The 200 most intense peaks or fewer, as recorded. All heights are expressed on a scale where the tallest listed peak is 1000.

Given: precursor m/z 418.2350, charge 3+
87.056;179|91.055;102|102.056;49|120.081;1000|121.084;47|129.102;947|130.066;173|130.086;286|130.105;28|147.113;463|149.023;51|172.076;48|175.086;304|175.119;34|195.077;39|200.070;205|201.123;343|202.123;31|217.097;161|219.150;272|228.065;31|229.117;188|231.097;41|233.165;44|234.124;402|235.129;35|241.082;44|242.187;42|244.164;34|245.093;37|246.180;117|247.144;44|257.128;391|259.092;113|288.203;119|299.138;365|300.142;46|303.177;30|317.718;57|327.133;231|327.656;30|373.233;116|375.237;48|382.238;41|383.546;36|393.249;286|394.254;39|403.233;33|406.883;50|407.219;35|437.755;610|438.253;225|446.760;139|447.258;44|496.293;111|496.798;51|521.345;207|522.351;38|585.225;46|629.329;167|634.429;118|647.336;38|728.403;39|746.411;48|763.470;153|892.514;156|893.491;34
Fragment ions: F immonium 120.081 | y1-H2O 129.102 | y7-H2O²⁺ 437.755 | y1 147.113 | a2 234.124 | int VE-CO 201.123 | y1-NH3 130.086 | y3 393.249 | int FV-CO 219.150 | y7-H2O²⁺ iso1 438.253 | y4 521.345 | int VE 229.117 | a1 87.056 | y7 892.514 | y6 763.470 | y7²⁺ 446.760 | y5 634.429 | y2 246.180 | y6-H2O²⁺ 373.233 | int EE 259.092 | y8²⁺ 496.293 | y5²⁺ 317.718 | y8²⁺ iso1 496.798 | E immonium 102.056 | y3-H2O 375.237 | F immonium iso1 121.084 | int FV 247.144 | y7²⁺ iso1 447.258 | int EE-H2O 241.082 | int IK 242.187 | int EE-CO 231.097 | y6²⁺ 382.238 | y3 iso1 394.254 | y4 iso1 522.351 | b2-NH3 245.093 | a2 iso1 235.129 | y1-H2O iso1 130.105
Assignment: NFVEEIKFVK (confidence 99%)
Modifications: none | Molecular formula: C60H93N13O16 | Precursor error: -2.5 ppm | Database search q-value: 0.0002 | Protein match: Sushi, von Willebrand factor type A, EGF and pentraxin domain-containing protein 1 (DPMN_082738, A0A9D3Y9T2) | Position in protein: 100-109 | Protein's organism: Dreissena polymorpha | Measured neutral mass: 1251.683 Da

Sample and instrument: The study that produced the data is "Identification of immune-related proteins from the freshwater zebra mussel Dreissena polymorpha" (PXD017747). The sample was sourced from Dreissena polymorpha. The protease used was trypsin. Recorded on Q Exactive HF.